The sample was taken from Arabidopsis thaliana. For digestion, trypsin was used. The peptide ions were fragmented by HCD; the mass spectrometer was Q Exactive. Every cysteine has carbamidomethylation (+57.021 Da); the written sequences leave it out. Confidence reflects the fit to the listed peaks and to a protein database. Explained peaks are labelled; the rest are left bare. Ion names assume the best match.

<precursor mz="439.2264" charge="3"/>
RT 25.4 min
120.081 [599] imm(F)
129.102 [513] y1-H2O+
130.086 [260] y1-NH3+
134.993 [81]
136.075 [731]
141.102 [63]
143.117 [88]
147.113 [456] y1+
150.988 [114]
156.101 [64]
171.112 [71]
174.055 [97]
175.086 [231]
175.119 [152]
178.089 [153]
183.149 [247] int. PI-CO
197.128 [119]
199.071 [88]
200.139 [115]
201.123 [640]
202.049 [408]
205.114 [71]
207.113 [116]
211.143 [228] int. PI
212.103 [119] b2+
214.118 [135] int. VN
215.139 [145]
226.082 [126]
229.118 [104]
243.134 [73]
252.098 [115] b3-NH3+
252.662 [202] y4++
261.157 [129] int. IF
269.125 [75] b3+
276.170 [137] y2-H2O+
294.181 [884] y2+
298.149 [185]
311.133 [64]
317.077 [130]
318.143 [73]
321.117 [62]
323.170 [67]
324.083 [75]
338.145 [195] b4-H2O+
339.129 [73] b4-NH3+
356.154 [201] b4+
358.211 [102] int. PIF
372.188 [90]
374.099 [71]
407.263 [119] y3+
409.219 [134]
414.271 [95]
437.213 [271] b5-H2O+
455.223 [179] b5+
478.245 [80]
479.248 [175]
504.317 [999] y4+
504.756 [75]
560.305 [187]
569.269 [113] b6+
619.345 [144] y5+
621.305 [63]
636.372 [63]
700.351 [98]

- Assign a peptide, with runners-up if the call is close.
  NPGSVNQDPIFK (firm, 99%)

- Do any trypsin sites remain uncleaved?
  The peptide contains none.